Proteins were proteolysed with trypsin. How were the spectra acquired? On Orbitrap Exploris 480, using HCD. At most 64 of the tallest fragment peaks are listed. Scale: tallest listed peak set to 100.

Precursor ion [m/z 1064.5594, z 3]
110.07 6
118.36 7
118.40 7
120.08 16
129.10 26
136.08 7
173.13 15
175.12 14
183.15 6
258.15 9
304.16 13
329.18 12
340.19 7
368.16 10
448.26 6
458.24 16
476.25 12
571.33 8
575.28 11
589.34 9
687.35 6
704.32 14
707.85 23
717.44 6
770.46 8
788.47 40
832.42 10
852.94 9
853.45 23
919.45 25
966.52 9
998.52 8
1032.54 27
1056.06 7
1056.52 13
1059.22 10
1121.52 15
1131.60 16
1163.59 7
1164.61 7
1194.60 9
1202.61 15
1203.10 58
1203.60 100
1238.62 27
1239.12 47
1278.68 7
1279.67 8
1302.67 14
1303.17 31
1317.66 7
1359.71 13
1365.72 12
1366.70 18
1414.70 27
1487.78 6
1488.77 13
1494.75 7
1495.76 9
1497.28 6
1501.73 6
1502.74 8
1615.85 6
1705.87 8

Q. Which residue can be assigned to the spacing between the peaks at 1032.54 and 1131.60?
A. Delta = 99.06; match: valine (V) (residue mass 99.07).

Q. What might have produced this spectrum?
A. SIGAFLKAPGGWTSNPLESFVLSKEAAEER
Probability correct: 99%
Alternatives: none found

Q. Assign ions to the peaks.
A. 175.12 -> y1+, 304.16 -> y2+, 575.28 -> y5+, 704.32 -> y6+, 832.42 -> y7+, 919.45 -> y8+, 1032.54 -> y9+, 1131.60 -> y10+, 1278.68 -> y11+, 1365.72 -> y12+, 1494.75 -> y13+, 852.94 -> y15++, 1202.61 -> y22++, 258.15 -> b3+, 329.18 -> b4+, 476.25 -> b5+, 589.34 -> b6+, 717.44 -> b7+, 788.47 -> b8+, 1487.78 -> b15+, 458.24 -> b5-H2O+, 571.33 -> b6-H2O+, 770.46 -> b8-H2O+, 173.13 -> a2+, 448.26 -> a5+, 340.19 -> int PLE, 120.08 -> imm F, 1279.67 -> y11+ M+1, 1495.76 -> y13+ M+1
Likely co-fragmented peptide: GYFFLSPPVPQDFDTAEAK/2 at m/z 1065.02, with 368.16 -> b3+, 1121.52 -> y10+, 1414.70 -> y13+, 1501.73 -> y14+